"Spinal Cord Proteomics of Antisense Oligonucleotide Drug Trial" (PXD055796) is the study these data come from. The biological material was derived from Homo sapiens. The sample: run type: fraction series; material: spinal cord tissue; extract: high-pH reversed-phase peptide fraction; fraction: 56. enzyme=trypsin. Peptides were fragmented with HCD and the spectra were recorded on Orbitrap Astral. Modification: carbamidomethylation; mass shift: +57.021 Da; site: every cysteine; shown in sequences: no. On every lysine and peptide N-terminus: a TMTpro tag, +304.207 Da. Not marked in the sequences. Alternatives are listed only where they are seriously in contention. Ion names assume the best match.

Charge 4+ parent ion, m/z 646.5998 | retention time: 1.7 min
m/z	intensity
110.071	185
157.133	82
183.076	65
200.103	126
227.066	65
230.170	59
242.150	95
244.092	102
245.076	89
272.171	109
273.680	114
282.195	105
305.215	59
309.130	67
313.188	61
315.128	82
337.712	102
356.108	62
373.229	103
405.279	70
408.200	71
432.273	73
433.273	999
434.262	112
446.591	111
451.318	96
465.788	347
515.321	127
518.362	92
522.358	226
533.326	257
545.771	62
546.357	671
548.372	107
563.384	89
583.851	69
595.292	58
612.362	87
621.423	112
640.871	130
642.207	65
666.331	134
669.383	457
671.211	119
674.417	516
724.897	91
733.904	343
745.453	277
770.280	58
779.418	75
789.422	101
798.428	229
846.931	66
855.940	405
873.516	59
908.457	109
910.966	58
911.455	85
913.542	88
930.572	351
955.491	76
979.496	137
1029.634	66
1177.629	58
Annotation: 433.27 = b1, 546.36 = b2, 674.42 = b3, 669.38 = y10^2, 855.94 = y13^2, 930.57 = y5, 465.79 = y5^2, 733.90 = y11^2, 745.45 = b4, 798.43 = y12^2, 110.07 = imm(H), 640.87 = y9^2, 515.32 = y6^2, 200.10 = int QA, 446.59 = y10^3, 548.37 = y2, 244.09 = int QD, 789.42 = y12-18^2, 451.32 = y1, 242.15 = int LQ, 518.36 = a2, 724.90 = y11-18^2, 245.08 = int DE, 913.54 = y5-17, 612.36 = y8^2, 911.46 = y14-17^2, 315.13 = int AQD, 955.49 = y15^2, 405.28 = a1, 583.85 = y7^2, 309.13 = int GGGH, 846.93 = y13-18^2, 1029.63 = y6, 227.07 = int DE-18, 313.19 = int LQA, 873.52 = b5, 305.22 = tag ion, 910.97 = y14-18^2
First choice: QLQAQDEEGGGHVPERPK
Match confidence: near certain
Close rivals: none found
Chemical formula: C98[13C]14H181N29[15N]4O36
Calculated mass: 2582.3698 Da
Precursor mass error: +0.1 ppm
Backbone bonds with an ion: 15 of 17
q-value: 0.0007
Protein's organism: Homo sapiens
Precursor neutral mass: 2582.370 Da
Residues the ladder does not order: P14-R16